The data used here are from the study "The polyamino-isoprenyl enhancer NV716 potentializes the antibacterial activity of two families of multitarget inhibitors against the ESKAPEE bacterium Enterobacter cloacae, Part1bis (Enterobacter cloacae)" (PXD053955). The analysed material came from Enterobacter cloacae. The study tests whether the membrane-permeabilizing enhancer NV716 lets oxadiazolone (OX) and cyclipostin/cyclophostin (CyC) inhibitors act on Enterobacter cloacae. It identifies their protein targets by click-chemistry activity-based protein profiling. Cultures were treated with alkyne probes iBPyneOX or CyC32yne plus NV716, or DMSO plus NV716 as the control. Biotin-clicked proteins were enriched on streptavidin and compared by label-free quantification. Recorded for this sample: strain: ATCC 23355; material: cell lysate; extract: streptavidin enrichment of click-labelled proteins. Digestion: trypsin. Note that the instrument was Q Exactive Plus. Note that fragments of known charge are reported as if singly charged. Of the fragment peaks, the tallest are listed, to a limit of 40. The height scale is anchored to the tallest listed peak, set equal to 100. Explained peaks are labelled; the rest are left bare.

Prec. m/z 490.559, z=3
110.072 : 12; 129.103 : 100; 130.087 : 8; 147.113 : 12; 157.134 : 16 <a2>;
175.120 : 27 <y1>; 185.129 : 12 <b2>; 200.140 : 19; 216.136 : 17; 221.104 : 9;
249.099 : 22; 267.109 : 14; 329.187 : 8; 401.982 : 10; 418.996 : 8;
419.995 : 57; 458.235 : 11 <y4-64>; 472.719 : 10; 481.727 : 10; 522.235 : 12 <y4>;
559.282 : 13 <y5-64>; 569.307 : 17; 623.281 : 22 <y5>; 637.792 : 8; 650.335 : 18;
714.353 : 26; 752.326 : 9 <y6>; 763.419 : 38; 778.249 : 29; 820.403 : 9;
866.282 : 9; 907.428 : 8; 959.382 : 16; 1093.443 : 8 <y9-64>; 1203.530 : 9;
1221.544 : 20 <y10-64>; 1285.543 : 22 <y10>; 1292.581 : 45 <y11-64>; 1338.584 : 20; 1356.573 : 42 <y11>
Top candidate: IAKEEM[Oxidation]ETEM[Oxidation]AR - 99%
Monoisotopic mass: 1468.6538 Da; Intensity explained: 33%; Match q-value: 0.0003; Protein match: Cysteine desulfurase IscS (iscS, A0AA42QW76); Organism: Enterobacter cloacae; Order taken from the database: K3-M6, E9-A11